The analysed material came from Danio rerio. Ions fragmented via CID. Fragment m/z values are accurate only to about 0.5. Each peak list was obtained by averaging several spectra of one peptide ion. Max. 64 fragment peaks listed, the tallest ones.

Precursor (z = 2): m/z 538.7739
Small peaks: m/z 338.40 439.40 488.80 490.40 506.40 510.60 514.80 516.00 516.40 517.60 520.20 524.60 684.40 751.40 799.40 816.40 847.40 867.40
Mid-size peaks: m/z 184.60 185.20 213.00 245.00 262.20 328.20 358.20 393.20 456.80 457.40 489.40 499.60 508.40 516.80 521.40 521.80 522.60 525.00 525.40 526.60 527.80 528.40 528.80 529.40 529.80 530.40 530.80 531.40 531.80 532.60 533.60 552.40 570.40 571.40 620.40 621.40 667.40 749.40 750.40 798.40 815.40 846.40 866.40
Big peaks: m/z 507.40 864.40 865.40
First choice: VLDELNMSR
Confidence: 99%
Next best: n/a
PTMs: none
Explained intensity: 58%
Backbone bonds with an ion: 6 of 8
Residues whose order the peaks leave open: V1-L2, S8-R9
Fragment matches: 262.20 = y2, 393.20 = y3, 507.40 = y4, 620.40 = y5, 749.40 = y6, 864.40 = y7, 328.20 = b3, 457.40 = b4, 570.40 = b5, 684.40 = b6, 815.40 = b7, 846.40 = y7-H2O, 552.40 = b5-H2O, 667.40 = b6-NH3, 798.40 = b7-NH3, 185.20 = a2, 529.80 = p-H2O²⁺, 508.40 = y4 13C, 621.40 = y5 13C, 750.40 = y6 13C, 816.40 = b7 13C, 865.40 = y7 13C